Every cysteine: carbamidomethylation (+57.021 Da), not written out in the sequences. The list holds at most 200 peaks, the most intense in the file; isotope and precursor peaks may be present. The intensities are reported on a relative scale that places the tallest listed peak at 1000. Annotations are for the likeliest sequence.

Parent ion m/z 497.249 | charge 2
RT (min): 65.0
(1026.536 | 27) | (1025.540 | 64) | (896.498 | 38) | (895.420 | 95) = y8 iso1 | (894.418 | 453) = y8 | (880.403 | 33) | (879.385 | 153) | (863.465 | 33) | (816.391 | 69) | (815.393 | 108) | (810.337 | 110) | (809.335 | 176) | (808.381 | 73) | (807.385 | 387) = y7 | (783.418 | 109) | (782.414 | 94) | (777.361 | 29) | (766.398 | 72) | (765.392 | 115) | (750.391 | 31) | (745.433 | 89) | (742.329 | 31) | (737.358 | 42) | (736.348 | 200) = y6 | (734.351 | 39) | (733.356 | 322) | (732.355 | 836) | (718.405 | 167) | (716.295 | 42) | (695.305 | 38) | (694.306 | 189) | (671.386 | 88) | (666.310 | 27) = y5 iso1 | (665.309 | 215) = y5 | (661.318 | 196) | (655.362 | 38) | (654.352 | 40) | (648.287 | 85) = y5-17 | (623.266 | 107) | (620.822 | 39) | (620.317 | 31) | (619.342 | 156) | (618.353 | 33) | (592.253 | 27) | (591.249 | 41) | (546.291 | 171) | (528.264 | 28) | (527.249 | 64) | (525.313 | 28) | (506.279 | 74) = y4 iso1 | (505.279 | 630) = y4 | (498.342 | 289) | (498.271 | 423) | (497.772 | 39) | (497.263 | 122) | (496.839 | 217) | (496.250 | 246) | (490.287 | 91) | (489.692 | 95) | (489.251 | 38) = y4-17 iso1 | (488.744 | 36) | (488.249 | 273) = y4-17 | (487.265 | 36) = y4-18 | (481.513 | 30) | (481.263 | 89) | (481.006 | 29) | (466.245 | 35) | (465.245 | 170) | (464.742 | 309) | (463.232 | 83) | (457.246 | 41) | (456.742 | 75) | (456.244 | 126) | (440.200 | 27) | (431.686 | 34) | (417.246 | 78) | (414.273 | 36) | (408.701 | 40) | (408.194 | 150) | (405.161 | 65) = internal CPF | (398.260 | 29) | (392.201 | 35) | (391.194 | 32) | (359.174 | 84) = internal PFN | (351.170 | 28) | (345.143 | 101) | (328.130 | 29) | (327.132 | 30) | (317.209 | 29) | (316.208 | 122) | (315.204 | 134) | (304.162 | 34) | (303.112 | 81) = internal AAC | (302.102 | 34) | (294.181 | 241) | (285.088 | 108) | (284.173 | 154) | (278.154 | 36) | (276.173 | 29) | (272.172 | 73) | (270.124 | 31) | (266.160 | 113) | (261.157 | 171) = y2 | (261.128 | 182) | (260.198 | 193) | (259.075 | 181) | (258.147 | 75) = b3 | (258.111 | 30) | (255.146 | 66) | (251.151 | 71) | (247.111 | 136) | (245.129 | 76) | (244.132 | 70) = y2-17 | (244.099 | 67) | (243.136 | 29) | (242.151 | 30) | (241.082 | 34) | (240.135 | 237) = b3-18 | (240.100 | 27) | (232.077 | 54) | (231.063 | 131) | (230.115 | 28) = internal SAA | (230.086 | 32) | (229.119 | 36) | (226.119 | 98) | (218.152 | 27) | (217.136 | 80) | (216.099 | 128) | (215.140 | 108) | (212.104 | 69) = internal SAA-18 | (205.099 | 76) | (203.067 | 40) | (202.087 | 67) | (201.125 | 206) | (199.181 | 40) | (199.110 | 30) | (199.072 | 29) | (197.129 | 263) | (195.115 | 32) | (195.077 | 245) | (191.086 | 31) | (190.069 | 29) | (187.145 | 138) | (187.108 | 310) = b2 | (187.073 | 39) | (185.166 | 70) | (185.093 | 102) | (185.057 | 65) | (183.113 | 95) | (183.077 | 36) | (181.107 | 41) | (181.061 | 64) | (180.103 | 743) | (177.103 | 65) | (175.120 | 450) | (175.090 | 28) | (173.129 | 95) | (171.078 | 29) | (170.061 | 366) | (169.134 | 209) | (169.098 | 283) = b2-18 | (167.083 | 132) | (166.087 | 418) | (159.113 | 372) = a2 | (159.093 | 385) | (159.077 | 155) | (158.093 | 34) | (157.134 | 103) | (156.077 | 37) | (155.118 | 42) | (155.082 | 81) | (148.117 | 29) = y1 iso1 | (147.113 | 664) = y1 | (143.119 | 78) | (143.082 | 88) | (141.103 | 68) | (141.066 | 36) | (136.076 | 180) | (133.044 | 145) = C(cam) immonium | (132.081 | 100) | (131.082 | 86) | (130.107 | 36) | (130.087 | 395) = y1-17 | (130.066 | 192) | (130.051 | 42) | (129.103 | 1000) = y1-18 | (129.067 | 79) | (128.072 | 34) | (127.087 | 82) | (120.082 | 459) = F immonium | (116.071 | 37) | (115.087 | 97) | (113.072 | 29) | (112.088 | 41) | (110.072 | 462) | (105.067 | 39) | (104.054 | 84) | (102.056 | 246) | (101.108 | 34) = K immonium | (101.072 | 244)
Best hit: VSAACPFNK - 0.99
Modified residues: only the fixed ones | Formula: C43H68N12O13S | Cleavages seen: 7 of 8 | Protein: Vezatin (VEZT, Q9HBM0) | Location: 238-246 | Neutral mass: 992.483 Da | Order not shown by the fragments: P6-F7

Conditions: The sample derives from Homo sapiens. Recorded for this sample: material: cell line; strain: TYKNU. Acquired with HCD fragmentation.